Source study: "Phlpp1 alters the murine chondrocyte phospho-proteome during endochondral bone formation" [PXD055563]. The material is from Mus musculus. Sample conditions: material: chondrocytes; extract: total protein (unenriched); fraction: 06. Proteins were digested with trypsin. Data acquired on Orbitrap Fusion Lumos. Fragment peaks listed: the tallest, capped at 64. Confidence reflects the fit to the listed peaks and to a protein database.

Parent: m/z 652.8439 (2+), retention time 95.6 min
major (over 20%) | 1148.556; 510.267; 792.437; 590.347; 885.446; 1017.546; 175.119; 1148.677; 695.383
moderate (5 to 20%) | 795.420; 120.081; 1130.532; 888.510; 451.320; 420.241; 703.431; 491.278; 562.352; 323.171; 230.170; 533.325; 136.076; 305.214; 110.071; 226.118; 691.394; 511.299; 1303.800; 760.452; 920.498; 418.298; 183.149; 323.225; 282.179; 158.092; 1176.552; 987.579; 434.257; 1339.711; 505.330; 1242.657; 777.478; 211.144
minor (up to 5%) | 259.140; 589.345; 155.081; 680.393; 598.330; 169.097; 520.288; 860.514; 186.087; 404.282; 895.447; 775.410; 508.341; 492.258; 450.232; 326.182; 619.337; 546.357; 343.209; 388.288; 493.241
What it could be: {"(+304.21)-DLFDFSTR": "99%"}
PTMs: a TMTpro tag on the N-terminus | Molecular formula: C53[13C]7H90N12[15N]2O18 | Precursor error: -0.0 ppm | Explained intensity: 27% | Cleavages seen: 5 of 7 | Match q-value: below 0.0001 | Protein match: WD repeat-containing protein 18 (Wdr18, Q4VBE8) | Location: 417-424 | Organism: Mus musculus | Neutral mass: 1303.673 Da
Annotated peaks:
mz,ion
175.119,y1
510.267,y4
885.446,y7
420.241,b1
533.325,b2
680.393,b3
795.420,b4
158.092,y1-NH3
259.140,y2-NH3
492.258,y4-H2O
493.241,y4-NH3
505.330,a2
120.081,Imm-F
305.214,intact tag